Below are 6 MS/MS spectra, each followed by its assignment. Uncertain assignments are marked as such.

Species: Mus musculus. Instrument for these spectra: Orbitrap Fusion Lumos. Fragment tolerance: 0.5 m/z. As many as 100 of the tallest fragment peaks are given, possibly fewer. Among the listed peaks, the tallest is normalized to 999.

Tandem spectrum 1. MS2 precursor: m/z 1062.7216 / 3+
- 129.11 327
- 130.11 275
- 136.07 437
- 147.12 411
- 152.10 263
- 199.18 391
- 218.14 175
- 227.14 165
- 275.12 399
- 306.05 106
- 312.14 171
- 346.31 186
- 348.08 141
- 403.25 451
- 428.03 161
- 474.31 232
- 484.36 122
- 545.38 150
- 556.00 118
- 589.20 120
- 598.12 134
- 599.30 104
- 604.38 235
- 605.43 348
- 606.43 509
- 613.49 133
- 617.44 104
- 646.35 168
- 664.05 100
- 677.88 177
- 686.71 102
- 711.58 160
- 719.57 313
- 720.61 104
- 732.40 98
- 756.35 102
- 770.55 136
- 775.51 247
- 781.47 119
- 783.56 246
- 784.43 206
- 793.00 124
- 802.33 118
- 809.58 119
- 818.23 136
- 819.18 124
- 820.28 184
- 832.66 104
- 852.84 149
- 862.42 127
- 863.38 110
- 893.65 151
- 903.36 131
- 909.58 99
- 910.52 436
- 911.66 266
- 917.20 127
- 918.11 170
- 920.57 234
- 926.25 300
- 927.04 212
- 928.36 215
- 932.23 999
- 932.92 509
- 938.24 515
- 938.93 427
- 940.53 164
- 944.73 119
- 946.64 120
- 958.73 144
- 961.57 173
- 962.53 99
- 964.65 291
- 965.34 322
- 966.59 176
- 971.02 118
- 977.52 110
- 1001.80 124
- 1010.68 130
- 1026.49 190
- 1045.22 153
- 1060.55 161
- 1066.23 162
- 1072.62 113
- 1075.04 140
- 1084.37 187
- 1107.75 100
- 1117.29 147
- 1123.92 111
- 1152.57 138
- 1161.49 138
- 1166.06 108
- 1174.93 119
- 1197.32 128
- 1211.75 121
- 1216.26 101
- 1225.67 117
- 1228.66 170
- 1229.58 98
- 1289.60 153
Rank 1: LIEDERS(+79.97)DREET(+79.97)ES(+79.97)S(+79.97)EGEETAAGAGAK
Estimated confidence: firm, 98%
Cleavages seen: 15 of 26
Residues whose order the peaks leave open: E3-R6, S7-D8, R9-E10, E11-S14, S15-E16, G17-E18
Assignments: {"y1-H2O": 129.11, "y1": 147.12, "a2": 199.18, "y2": 218.14, "b2": 227.14, "y3": 275.12, "y4": 346.31, "y5": 403.25, "y6": 474.31, "y7": 545.38, "b10-H3PO4++": 613.49, "y8": 646.35, "b11-H3PO4++": 677.88, "b6": 756.35, "y9": 775.51, "y17++": 932.23, "b8-H3PO4": 940.53, "y11": 961.57, "y11 M+1": 962.53, "b14++": 965.34, "y19++": 1075.04, "b10-H3PO4": 1225.67}

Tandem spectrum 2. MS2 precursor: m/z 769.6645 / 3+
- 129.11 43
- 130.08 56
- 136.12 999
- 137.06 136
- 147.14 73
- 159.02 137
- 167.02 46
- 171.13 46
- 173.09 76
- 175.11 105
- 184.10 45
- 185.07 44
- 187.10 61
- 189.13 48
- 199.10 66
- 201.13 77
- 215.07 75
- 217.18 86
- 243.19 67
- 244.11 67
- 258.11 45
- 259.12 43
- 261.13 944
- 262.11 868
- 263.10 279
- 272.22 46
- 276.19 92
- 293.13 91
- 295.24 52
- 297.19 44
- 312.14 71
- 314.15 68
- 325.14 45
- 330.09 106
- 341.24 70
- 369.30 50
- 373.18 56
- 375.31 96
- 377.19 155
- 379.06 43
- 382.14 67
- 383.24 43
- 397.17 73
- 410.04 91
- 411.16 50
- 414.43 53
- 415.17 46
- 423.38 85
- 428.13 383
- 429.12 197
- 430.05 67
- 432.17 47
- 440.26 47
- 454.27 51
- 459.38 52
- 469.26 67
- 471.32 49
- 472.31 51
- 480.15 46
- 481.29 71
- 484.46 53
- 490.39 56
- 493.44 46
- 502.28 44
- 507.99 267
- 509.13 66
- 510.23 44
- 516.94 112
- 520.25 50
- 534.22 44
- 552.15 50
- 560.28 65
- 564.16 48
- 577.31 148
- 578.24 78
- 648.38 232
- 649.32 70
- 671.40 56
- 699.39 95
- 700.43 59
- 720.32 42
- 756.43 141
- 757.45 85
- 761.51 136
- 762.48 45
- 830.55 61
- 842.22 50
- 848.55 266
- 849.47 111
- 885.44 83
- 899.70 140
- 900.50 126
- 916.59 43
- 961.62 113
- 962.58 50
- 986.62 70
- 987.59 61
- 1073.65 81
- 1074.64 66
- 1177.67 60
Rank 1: GS(+79.97)PTGSS(+79.97)PNNASELSLASLTEK
Estimated confidence: tentative, 55%
Also possible: GSPT(+79.97)GSS(+79.97)PNNASELSLASLTEK, speculative, 15%; GSPTGS(+79.97)S(+79.97)PNNASELSLASLTEK, speculative, 10%; anything else, speculative, 20%
Assignments (top candidate): {"y1-H2O": 129.11, "y1": 147.14, "y2": 276.19, "b4-H3PO4": 325.14, "y3": 377.19, "b5-H3PO4": 382.14, "b6-H3PO4": 469.26, "b5": 480.15, "y4": 490.39, "b11-H3PO4++": 516.94, "y5": 577.31, "y6": 648.38, "y6 M+1": 649.32, "y7": 761.51, "y7 M+1": 762.48, "y8": 848.55, "y8 M+1": 849.47, "y9": 961.62, "y9 M+1": 962.58, "y10-NH3": 1073.65, "y10-NH3 M+1": 1074.64, "y11": 1177.67}

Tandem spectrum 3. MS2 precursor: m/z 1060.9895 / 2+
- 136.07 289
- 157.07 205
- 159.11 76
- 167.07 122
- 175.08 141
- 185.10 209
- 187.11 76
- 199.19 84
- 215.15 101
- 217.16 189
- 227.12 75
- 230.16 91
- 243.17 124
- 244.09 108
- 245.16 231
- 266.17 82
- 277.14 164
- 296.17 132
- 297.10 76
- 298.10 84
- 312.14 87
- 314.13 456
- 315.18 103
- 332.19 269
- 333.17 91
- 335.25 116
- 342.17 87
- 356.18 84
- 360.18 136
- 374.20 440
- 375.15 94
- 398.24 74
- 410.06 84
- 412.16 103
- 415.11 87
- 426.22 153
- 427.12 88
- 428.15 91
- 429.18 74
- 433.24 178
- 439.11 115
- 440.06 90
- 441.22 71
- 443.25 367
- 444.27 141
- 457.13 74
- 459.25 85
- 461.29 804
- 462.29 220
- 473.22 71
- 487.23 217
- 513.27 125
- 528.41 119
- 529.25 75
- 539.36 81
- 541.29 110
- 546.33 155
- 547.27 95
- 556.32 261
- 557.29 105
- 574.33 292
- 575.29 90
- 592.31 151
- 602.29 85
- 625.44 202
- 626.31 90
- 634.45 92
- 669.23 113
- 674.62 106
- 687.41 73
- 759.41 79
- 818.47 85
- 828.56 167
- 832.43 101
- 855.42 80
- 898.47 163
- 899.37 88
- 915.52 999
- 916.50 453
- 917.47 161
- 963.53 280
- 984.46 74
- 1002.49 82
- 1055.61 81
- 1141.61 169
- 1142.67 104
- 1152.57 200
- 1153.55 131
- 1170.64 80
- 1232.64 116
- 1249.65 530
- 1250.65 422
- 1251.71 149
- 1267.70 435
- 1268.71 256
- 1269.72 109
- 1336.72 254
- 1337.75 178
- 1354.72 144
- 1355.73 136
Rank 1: S(+79.97)PFEIISPPASPPEMTGQR
Estimated confidence: fair, 70%
Also possible: SPFEIIS(+79.97)PPASPPEMTGQR, speculative, 25%
Assignments (top candidate): {"b2-H3PO4": 167.07, "y1": 175.08, "b3-H3PO4": 314.13, "y3-H2O": 342.17, "y3": 360.18, "b3": 412.16, "b4-H3PO4": 443.25, "b4-H3PO4 M+1": 444.27, "y4": 461.29, "y4 M+1": 462.29, "a4": 513.27, "b4": 541.29, "b5-H3PO4": 556.32, "b5-H3PO4 M+1": 557.29, "y5-H2O": 574.33, "y5-H2O M+1": 575.29, "y5": 592.31, "y12++": 634.45, "y7": 818.47, "y8-NH3": 898.47, "y8-NH3 M+1": 899.37, "y8": 915.52, "y8 M+1": 916.50, "y9-H2O": 984.46, "y9": 1002.49, "y11-H2O": 1152.57, "y11-H2O M+1": 1153.55, "y11": 1170.64, "y12": 1267.70, "y12 M+1": 1268.71, "y13-H2O": 1336.72, "y13-H2O M+1": 1337.75, "y13": 1354.72, "y13 M+1": 1355.73}

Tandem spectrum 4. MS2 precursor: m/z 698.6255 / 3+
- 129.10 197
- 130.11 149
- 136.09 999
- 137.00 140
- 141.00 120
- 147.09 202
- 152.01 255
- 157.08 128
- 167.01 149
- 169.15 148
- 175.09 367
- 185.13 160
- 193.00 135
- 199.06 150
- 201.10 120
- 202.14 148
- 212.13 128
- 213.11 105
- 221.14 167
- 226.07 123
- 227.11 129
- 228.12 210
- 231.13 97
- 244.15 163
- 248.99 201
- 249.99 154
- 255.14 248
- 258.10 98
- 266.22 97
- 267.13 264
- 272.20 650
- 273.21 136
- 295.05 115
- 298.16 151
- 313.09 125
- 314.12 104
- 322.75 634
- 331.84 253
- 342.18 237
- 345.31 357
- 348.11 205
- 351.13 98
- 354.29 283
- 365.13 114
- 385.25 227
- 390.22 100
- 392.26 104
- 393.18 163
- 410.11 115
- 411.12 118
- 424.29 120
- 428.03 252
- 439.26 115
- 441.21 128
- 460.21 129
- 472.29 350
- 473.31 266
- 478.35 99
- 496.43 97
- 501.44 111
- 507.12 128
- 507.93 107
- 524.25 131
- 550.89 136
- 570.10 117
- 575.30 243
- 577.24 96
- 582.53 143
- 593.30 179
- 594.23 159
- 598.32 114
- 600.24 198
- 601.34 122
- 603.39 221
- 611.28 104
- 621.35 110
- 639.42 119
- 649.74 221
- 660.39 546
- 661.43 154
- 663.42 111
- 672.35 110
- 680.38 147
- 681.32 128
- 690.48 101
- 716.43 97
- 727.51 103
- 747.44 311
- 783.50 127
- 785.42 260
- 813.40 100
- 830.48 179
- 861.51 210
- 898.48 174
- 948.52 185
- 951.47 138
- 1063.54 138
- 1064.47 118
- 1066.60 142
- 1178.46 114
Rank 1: EHSGLS(+79.97)PQDDSNSGMSIPR
Estimated confidence: tentative, 55%
Also possible: EHSGLSPQDDS(+79.97)NSGMSIPR, speculative, 35%; EHSGLSPQDDSNS(+79.97)GMSIPR, speculative, 10%
Assignments (top candidate): {"y1": 175.09, "y2-NH3": 255.14, "b2": 267.13, "y2": 272.20, "y3": 385.25, "b4-H2O": 393.18, "b4": 411.12, "y4": 472.29, "b5": 524.25, "b6-H3PO4": 593.30, "y5": 603.39, "y6": 660.39, "y6 M+1": 661.43, "y7": 747.44, "y8": 861.51, "y9": 948.52, "y10": 1063.54, "y10 M+1": 1064.47, "y11": 1178.46}

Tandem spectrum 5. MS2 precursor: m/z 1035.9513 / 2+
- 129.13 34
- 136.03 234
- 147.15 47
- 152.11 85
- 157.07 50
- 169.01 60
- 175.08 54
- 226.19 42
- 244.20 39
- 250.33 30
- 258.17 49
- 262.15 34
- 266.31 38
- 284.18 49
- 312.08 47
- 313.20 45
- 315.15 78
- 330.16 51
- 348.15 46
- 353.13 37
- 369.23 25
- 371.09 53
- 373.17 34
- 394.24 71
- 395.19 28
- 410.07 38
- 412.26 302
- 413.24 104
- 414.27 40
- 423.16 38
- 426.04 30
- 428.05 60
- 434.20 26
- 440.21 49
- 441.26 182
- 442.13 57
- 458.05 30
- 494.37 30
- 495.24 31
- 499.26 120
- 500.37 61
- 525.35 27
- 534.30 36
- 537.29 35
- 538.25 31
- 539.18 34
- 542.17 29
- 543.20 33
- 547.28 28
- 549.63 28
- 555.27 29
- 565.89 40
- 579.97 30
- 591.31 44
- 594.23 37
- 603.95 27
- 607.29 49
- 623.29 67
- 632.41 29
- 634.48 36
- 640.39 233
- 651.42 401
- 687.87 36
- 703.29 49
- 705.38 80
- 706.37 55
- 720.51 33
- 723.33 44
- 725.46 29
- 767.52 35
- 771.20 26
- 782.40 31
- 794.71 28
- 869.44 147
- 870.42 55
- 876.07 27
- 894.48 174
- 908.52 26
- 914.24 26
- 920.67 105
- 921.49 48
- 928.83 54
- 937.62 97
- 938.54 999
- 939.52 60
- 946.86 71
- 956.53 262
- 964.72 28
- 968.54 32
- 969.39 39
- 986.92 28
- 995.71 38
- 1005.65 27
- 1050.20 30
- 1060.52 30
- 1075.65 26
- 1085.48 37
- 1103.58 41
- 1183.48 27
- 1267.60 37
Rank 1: none found

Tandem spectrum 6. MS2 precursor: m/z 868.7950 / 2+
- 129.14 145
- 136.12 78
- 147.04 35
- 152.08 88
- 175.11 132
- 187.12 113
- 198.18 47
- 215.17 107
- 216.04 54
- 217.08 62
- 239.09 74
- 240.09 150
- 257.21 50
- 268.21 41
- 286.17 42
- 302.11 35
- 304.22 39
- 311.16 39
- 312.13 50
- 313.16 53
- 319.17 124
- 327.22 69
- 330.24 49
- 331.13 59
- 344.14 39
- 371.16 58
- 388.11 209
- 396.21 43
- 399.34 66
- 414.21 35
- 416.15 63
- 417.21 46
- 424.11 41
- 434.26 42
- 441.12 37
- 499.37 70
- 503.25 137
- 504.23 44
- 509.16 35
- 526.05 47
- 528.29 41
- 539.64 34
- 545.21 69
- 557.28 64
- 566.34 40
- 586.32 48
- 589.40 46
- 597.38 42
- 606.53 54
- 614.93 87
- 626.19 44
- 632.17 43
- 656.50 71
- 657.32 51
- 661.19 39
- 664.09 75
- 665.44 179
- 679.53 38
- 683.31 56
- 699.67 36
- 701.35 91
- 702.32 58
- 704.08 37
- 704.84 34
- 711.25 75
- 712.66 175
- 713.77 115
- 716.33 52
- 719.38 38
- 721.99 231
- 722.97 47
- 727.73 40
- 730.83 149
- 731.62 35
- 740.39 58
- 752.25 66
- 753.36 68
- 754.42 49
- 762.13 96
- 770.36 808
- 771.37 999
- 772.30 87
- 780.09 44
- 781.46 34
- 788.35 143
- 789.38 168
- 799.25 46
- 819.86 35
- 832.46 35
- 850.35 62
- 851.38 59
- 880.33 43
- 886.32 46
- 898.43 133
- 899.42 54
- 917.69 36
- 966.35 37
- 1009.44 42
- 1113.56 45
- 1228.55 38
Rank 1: ITDSQKS(+79.97)S(+79.97)EDS(+79.97)GSR
Estimated confidence: fair, 80%
Also possible: ITDS(+79.97)QKSS(+79.97)EDS(+79.97)GSR, speculative, 10%; ITDS(+79.97)QKS(+79.97)SEDS(+79.97)GSR, speculative, 5%
Assignments (top candidate): {"y1": 175.11, "a2": 187.12, "b2": 215.17, "b3-H2O": 312.13, "y3": 319.17, "b3": 330.24, "y4-H3PO4": 388.11, "y5-H3PO4": 503.25, "y5-H3PO4 M+1": 504.23, "b5-NH3": 528.29, "b5": 545.21, "y6-H3PO4": 632.17, "y12-H3PO4++": 712.66, "y12++": 762.13, "y7-H3PO4": 799.25, "y8-H3PO4": 966.35}